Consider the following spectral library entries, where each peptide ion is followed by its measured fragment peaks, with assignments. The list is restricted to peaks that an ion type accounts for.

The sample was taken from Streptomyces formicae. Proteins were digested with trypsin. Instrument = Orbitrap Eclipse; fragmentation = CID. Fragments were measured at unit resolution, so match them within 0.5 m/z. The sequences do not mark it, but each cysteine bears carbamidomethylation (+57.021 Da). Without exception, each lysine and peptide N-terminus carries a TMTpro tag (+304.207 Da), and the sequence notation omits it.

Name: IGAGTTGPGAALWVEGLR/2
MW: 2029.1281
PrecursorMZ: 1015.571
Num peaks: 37
345.2 6 y3
390.2 11 a1
418.4 35 b1
474.3 6 y4
475.4 10 b2
546.3 21 b3
573.4 10 y5
603.3 7 b4
704.5 14 b5
759.5 17 y6
805.6 18 b6
844.5 7 b7-H2O
862.5 15 b7
872.4 9 y7
943.5 16 y8
996.7 6 y9-H2O
1006.6 5 prec-H2O^2
1071.5 5 y10
1087.7 14 b10
1158.7 9 b11
1168.7 30 y11
1225.7 49 y12
1226.6 7 y12 M+1
1271.7 23 b12
1326.7 27 y13
1427.8 15 y14
1457.8 14 b13
1484.8 46 y15
1485.8 6 y15 M+1
1555.9 13 y16
1556.9 14 b14
1594.9 7 y17-H2O
1612.8 100 y17
1613.8 29 y17 M+1
1685.9 20 b15
1726.0 7 b16-NH3
1856.0 8 b17
Est. probability: 99%

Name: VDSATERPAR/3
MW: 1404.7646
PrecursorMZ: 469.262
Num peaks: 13
175.1 5 y1
250.1 10 y4^2
343.2 7 y3
444.2 100 y8^2
454.5 11 b6^2
463.3 14 prec-H2O^3
519.3 46 b2
520.3 8 b2 M+1
588.3 3 b3-H2O
606.4 5 b3
616.3 9 b9^2
677.4 6 b4
907.5 3 b6
Est. probability: 99%